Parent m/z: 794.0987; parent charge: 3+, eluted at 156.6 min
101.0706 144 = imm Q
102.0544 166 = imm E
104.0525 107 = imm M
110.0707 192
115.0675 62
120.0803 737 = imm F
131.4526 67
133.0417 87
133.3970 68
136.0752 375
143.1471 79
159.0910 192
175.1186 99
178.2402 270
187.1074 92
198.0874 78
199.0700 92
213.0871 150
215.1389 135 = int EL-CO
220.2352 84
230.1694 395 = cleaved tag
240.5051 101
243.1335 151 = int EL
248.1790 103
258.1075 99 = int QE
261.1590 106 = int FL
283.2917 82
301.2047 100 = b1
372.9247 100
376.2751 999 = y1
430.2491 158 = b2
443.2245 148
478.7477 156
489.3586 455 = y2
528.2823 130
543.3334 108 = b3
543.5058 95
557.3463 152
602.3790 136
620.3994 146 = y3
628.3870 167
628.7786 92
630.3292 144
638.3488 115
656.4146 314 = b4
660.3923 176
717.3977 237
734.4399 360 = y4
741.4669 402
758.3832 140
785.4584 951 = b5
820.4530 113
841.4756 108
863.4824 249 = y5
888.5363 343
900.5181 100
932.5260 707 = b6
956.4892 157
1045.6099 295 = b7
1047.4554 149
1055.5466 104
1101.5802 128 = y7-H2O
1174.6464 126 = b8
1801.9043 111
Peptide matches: {"(tmt)-AELLEFLESQQENMIK(tmt)": 0.99}
Error: -0.8 ppm | Explained intensity: 55% | Bonds covered: 13 of 15 | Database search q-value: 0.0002 | Taxon: Felis catus | Residues the ladder does not order: S9-Q11

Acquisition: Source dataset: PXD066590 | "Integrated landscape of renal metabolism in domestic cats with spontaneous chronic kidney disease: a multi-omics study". The origin of the sample is Felis catus. The sample: material: kidney cortex. Digest: trypsin. Which instrument? Orbitrap Fusion Lumos.